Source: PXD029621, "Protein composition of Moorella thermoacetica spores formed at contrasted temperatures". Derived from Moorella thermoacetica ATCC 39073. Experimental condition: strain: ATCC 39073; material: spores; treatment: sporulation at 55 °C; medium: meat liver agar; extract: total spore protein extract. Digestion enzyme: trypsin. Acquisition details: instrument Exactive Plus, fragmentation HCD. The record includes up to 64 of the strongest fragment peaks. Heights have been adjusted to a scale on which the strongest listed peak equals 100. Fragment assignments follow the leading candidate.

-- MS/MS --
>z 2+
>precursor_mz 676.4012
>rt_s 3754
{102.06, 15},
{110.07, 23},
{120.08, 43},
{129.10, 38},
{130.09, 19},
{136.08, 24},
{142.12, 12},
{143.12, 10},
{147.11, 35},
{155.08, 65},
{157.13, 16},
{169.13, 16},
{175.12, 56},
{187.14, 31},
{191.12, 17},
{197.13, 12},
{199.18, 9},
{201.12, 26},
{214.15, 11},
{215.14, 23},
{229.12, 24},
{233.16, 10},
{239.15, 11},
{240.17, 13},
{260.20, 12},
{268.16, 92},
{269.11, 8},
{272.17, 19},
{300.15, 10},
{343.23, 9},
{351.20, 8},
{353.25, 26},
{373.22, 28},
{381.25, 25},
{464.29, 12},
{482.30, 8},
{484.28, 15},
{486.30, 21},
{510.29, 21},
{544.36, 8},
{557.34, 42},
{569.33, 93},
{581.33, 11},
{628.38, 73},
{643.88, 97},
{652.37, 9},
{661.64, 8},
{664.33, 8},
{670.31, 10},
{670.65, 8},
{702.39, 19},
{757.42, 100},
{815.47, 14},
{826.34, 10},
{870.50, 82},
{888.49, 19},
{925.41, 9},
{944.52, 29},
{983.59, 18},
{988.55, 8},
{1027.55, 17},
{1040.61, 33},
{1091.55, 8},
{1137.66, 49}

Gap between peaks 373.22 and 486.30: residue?
A residue mass of 113.08, that of leucine or isoleucine (L/I), matches the observed gap of 113.08.

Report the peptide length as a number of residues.
13 residues.

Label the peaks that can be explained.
{"E immonium": 102.06, "PG internal": 155.08, "y1": 175.12, "a2": 187.14, "b2-H2O": 197.13, "b2": 215.14, "PGL internal": 268.16, "y2": 272.17, "b4-H2O": 351.20, "y3": 373.22, "PGLL internal": 381.25, "b5-H2O": 464.29, "b5": 482.30, "y4": 486.30, "PGLLE internal": 510.29, "y5": 557.34, "y11++": 569.33, "PGLLEA internal": 581.33, "y6": 628.38, "y7": 757.42, "y8": 870.50, "y9": 983.59, "y10": 1040.61, "y11": 1137.66}

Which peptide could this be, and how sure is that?
LTPGLLEAAITPR
Confidence: 99%

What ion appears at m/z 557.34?
m/z 557.34, ion y5, the last 5 residues (AITPR), charge 1+.

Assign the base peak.
The ion y7 gives the peak at m/z 757.42; it corresponds to the last 7 residues (EAAITPR), charge 1+.